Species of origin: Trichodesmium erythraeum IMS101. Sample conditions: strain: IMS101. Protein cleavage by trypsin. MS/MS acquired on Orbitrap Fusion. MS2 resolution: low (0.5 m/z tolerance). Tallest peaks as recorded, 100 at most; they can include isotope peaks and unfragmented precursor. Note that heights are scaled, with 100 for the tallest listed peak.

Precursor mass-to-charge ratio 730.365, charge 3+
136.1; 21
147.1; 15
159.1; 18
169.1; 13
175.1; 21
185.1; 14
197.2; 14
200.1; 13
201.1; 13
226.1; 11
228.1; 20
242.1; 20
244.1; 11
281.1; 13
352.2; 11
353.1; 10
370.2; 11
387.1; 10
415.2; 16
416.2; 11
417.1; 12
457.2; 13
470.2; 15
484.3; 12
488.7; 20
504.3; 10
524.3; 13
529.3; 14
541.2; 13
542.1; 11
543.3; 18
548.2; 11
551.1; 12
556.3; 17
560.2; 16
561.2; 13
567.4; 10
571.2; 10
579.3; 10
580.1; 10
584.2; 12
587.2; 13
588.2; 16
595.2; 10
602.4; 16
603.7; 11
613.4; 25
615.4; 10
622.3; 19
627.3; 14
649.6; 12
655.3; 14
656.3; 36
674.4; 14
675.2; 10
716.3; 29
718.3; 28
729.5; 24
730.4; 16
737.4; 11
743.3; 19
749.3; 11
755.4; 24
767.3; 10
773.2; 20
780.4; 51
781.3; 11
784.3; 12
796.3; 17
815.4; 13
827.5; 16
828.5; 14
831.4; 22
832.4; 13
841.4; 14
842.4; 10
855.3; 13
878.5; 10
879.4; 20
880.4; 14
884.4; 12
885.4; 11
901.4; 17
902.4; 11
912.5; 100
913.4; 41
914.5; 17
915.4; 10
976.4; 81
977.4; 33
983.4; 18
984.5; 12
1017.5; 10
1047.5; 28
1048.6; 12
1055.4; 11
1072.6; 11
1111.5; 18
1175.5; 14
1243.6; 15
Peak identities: 976.4 = y8, 780.4 = y6, 656.3 = b13++ or b7-H2O, 977.4 = y8 isotope, 1047.5 = y9, 755.4 = b8-H2O, 175.1 = y1, 879.4 = y7, 242.1 = b3-H2O, 159.1 = b2, 901.4 = b9, 588.2 = y10++, 880.4 = y7 isotope, 1175.5 = y10, 674.4 = b7, 417.1 = y3, 884.4 = b9-NH3, 1048.6 = y9 isotope, 902.4 = b9 isotope, 781.3 = y6 isotope, 504.3 = y4
Proposed sequence: SATGDELVQLQAPVEM[+15.9949]SLER (99%)
Elemental formula: C91H153N25O35S | Calculated monoisotopic mass: 2188.0682 Da | Matched intensity: 28% | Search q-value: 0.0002 | Species: Trichodesmium erythraeum | Neutral mass: 2188.073 Da | Stretches of unproven order: S1-A2, T3-L7, V8-Q9, E15-M16, L18-E19